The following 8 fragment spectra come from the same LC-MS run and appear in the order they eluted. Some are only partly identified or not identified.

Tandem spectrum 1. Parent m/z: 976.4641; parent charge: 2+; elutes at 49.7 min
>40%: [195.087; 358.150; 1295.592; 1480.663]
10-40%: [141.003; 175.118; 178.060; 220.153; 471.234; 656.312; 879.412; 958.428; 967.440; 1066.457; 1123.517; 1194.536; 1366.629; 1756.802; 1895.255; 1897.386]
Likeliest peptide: GHYLNATAGTC(cam)EEMLKR isolated at M+1 - 0.90
Cleavages seen: 8 of 16; Protein match: Ribulose bisphosphate carboxylase large chain (rbcL, P06292); Location: 237-253
Fragment ions: y1 (175.118), b2 (195.087), b3 (358.150), b4 (471.234), b6 (656.312), precursor-NH3²⁺ (967.440), y9 (1123.517), y10 (1194.536), y11 (1295.592), y12 (1366.629), y13 (1480.663), y15 (1756.802)

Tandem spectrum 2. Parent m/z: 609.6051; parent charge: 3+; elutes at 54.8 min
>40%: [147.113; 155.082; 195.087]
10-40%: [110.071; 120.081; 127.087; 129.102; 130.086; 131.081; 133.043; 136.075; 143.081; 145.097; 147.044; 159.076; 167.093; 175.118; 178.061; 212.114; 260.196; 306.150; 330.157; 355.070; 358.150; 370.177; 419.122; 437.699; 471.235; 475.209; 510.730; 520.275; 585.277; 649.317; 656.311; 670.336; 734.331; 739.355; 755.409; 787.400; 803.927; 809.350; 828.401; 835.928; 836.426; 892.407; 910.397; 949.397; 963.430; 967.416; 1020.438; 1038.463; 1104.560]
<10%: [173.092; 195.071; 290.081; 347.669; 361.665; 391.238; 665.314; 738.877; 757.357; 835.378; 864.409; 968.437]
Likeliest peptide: no reliable match

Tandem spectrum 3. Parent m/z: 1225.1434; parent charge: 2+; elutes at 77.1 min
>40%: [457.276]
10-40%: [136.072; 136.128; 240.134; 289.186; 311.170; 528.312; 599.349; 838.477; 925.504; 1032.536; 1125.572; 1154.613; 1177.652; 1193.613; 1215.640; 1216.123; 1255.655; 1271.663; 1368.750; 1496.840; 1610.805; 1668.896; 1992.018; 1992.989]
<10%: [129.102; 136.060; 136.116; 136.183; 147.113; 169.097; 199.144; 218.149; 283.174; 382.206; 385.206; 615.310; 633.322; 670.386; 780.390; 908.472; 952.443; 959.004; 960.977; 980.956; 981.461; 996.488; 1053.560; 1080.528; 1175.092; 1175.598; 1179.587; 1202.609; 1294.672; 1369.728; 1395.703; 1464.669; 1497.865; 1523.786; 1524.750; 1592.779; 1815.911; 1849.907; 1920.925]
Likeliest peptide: VVGEFTFGDKLTTQSPAAAAPAAAK isolated at M+1 - 0.99
Cleavages seen: 20 of 24
Fragment ions: y1-H2O (129.102), y1 (147.113), int. PA (169.097), b2 (199.144), y2 (218.149), int. PAA (240.134), y3 (289.186), int. PAAA (311.170), int. PAAAA (382.206), b4 (385.206), y5 (457.276), y6 (528.312), y7 (599.349), b6-H2O (615.310), b6 (633.322), y8 (670.386), b7 (780.390), y10 (838.477), y19²⁺ (908.472), y11 (925.504), b9 (952.443), y20²⁺ (959.004), b19²⁺ (960.977), b20²⁺ (996.488), y21²⁺ (1032.536), y12 (1053.560), b10 (1080.528), y23²⁺ (1125.572), y13 (1154.613), y24²⁺ (1175.092), b11-H2O (1175.598), b11 (1193.613), precursor-H2O²⁺ (1215.640), precursor-NH3²⁺ (1216.123), y14 (1255.655), b12 (1294.672), y15 (1368.750), b13 (1395.703), y16 (1496.840), b14 (1523.786), b15-H2O (1592.779), b15 (1610.805), y18 (1668.896), b18 (1849.907), b20 (1992.018)

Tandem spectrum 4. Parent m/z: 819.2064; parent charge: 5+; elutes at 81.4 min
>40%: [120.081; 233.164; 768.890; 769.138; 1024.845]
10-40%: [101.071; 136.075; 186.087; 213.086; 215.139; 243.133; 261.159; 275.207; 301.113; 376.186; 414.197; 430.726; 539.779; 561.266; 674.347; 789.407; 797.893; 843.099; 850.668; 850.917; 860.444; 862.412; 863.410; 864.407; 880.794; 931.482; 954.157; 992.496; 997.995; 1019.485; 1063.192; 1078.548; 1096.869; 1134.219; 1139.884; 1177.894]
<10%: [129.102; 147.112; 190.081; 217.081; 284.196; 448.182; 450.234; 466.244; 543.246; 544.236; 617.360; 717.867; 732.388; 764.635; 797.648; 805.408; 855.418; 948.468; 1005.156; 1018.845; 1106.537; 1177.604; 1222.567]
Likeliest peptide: FLDGQIETDPDGYIITRPGTTHTNVDGVFAAGDVQDKK isolated at M+1 - 0.95
Cleavages seen: 20 of 37
Fragment ions: immonium Q (101.071), immonium F (120.081), y1-H2O (129.102), immonium Y (136.075), y1 (147.112), int. GQ (186.087), int. DP (213.086), int. IT (215.139), int. TD (217.081), a2 (233.164), int. IE (243.133), b2 (261.159), y2 (275.207), int. DGQ (301.113), b3 (376.186), int. LDGQ (414.197), y8²⁺ (430.726), y9²⁺ (466.244), y10²⁺ (539.779), b5-NH3 (544.236), b5 (561.266), y5 (617.360), b6 (674.347), y6 (732.388), y7 (789.407), y23³⁺ (805.408), y24³⁺ (843.099), y8 (860.444), y25³⁺ (880.794), y9 (931.482), y27³⁺ (954.157), y28³⁺ (992.496), b28³⁺ (1005.156), y29³⁺ (1024.845), y30³⁺ (1063.192), y10 (1078.548), y31³⁺ (1096.869), y32³⁺ (1139.884)

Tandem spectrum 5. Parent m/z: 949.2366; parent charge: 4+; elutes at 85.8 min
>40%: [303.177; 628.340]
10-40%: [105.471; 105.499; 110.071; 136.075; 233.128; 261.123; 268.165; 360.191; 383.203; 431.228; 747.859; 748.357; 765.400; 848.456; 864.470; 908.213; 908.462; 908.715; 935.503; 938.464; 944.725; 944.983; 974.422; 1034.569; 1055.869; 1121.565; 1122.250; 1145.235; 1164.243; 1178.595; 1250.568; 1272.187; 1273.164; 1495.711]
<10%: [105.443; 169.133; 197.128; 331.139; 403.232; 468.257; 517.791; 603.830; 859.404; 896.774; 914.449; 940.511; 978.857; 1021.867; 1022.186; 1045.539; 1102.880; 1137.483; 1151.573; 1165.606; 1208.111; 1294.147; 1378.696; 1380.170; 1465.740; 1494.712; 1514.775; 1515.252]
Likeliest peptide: YPVAGGNAEDYLPVATTRPETVLGDTAVAVHPLDQR isolated at M+1 - 0.95
Cleavages seen: 20 of 35; Protein match: valine--tRNA ligase (AXG93_723s1110, A0A176VBH3); Location: 317-352
Fragment ions: immonium H (110.071), immonium Y (136.075), int. PV-CO (169.133), int. PV (197.128), a2 (233.128), b2 (261.123), int. PVA (268.165), y2 (303.177), b3 (360.191), y6²⁺ (383.203), a4 (403.232), b4 (431.228), y8²⁺ (468.257), y9²⁺ (517.791), y11²⁺ (603.830), y5 (628.340), y6 (765.400), y24³⁺ (848.456), b9 (859.404), y7 (864.470), y35⁴⁺ (908.213), y35⁴⁺ 13C (908.462), y35⁴⁺ 13C2 (908.715), y8 (935.503), b18²⁺ (938.464), y26³⁺ (940.511), precursor-NH3⁴⁺ (944.725), precursor-NH3⁴⁺ 13C (944.983), b10 (974.422), y27³⁺ (978.857), y28³⁺ (1021.867), y9 (1034.569), y29³⁺ (1045.539), b31³⁺ (1055.869), y32³⁺ (1121.565), b11 (1137.483), y33³⁺ (1145.235), b22²⁺ (1151.573), b34³⁺ (1164.243), y22-NH3²⁺ (1165.606), b23²⁺ (1208.111), b12 (1250.568), y24²⁺ (1272.187), b25²⁺ (1294.147), y13 (1378.696), b27²⁺ (1380.170), b30²⁺ (1514.775)

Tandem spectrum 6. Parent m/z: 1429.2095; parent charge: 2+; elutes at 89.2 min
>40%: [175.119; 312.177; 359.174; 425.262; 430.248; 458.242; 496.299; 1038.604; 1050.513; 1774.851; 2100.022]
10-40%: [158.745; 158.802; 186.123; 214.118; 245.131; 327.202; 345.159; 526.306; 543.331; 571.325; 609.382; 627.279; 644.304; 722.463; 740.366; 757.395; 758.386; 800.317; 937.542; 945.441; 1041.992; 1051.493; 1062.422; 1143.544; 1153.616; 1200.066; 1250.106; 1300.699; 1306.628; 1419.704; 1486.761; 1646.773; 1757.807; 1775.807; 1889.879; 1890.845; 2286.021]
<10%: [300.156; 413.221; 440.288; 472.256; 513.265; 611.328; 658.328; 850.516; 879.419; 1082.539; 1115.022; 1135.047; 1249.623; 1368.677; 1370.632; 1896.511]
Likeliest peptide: IMNVIGEPIDQC(cam)GEFDTSQLLAIHR isolated at M+1 - 0.99
Cleavages seen: 21 of 24; Protein match: ATP synthase subunit beta (AXG93_1502s1050, A0A176WFE7); Location: 173-197
Fragment ions: y1 (175.119), int. NV-CO (186.123), int. NV (214.118), b2 (245.131), int. IGE (300.156), y2 (312.177), int. NVI (327.202), int. MNV (345.159), b3 (359.174), y3 (425.262), a4 (430.248), b4 (458.242), y4 (496.299), a5 (543.331), b5 (571.325), y5 (609.382), b6-NH3 (611.328), y6 (722.463), b7-NH3 (740.366), b7 (757.395), y7 (850.516), y15-NH3²⁺ (879.419), y8 (937.542), y16²⁺ (945.441), y9 (1038.604), y18-NH3²⁺ (1041.992), y18²⁺ (1050.513), b10 (1082.539), y19²⁺ (1115.022), y20²⁺ (1143.544), y10 (1153.616), y21²⁺ (1200.066), y22²⁺ (1249.623), y11 (1300.699), y23²⁺ (1306.628), b12 (1370.632), precursor-H2O²⁺ (1419.704), y13 (1486.761), y14 (1646.773), y15-NH3 (1757.807), y15 (1774.851), y16 (1889.879), y18 (2100.022)

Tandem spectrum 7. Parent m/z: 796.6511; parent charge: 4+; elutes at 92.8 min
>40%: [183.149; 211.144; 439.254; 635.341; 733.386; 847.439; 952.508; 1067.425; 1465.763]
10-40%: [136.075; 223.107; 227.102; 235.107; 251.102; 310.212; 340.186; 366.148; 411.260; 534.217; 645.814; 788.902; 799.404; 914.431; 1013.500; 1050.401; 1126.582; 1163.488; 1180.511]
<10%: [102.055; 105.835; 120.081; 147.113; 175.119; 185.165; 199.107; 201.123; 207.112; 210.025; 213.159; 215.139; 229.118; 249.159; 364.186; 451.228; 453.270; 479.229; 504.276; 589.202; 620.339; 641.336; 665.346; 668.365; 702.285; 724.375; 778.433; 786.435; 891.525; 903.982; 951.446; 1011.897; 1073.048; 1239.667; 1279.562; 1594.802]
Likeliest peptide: YAMIC(cam)QENGLVPIVEPEILVDGTHSIER isolated at M+1 - 0.99
Cleavages seen: 18 of 27; Protein match: Fructose-bisphosphate aldolase (AXG93_4324s1250, A0A176VZW8); Location: 169-196
Fragment ions: immonium E (102.055), immonium Y (136.075), y1 (175.119), int. PI-CO (183.149), int. LV-CO (185.165), int. EP-CO (199.107), int. SI (201.123), a2 (207.112), int. PI (211.144), int. LV (213.159), int. EP (227.102), int. VE (229.118), b2 (235.107), int. LVP (310.212), int. PEI (340.186), b3 (366.148), int. PIVE (439.254), int. PEIL (453.270), b4 (479.229), y4 (504.276), y11²⁺ (620.339), y17³⁺ (635.341), y5 (641.336), int. PIVEPE (665.346), y18³⁺ (668.365), y6-H2O (724.375), y13²⁺ (733.386), y14-H2O²⁺ (788.902), y7 (799.404), y15²⁺ (847.439), y16²⁺ (903.982), y8 (914.431), y17²⁺ (952.508), y9 (1013.500), b9-NH3 (1050.401), b9 (1067.425), y10 (1126.582), b10-NH3 (1163.488), b10 (1180.511), y11 (1239.667), y13 (1465.763), y14 (1594.802)

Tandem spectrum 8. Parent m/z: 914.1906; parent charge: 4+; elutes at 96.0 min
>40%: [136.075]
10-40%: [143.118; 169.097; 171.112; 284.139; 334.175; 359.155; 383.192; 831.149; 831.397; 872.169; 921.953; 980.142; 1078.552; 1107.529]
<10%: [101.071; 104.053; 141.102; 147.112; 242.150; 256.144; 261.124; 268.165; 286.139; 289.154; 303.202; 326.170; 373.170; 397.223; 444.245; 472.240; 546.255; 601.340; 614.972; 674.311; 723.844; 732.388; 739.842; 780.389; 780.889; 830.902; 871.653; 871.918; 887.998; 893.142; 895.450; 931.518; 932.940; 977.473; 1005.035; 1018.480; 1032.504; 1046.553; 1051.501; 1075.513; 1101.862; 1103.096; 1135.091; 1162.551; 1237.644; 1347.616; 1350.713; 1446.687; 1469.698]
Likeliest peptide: GIYPAVDPLDSTSTMLQPWIVGEEHYETAQGVK with a sodium ion in place of a proton (+21.982 Da) (unlocalised) - 0.40
Fragment ions: immonium Q (101.071), immonium M (104.053), immonium Y (136.075), int. PA-CO (141.102), a2 (143.118), y1 (147.112), int. PA (169.097), b2 (171.112), int. LQ (242.150), int. PW-CO (256.144), int. YP (261.124), int. PAV (268.165), int. PW (284.139), int. AVD (286.139), y3 (303.202), int. DPL (326.170), b3 (334.175), int. PAVD (383.192), int. PWI (397.223), b6 (601.340), y16³⁺ (614.972), y12²⁺ (674.311), y13²⁺ (723.844), y7 (732.388), y14²⁺ (780.389), y14²⁺ 13C (780.889), y30⁴⁺ (830.902), y30⁴⁺ 13C (831.149), y30⁴⁺ 13C2 (831.397), y8 (895.450), y16²⁺ (921.953), y17-NH3²⁺ (977.473), y26³⁺ (980.142), y27³⁺ (1018.480), y9 (1032.504), y28³⁺ (1051.501), y30³⁺ (1107.529), y12 (1347.616), y13 (1446.687), y26²⁺ (1469.698)

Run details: Taxon: Marchantia polymorpha. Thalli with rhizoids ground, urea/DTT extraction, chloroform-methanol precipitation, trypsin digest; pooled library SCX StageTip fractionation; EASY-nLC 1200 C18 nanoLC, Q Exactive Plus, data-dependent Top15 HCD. Recorded for this sample: run type: fraction series; material: thallus with rhizoids; pooled conditions: Tak-1, Tak-2, Mpfer-1, Mpmri-1; extract: strong cation exchange fractionation; fraction: SCX fraction 8. Digestion: trypsin. Tandem mass spectra were obtained on Q Exactive Plus by means of HCD fragmentation.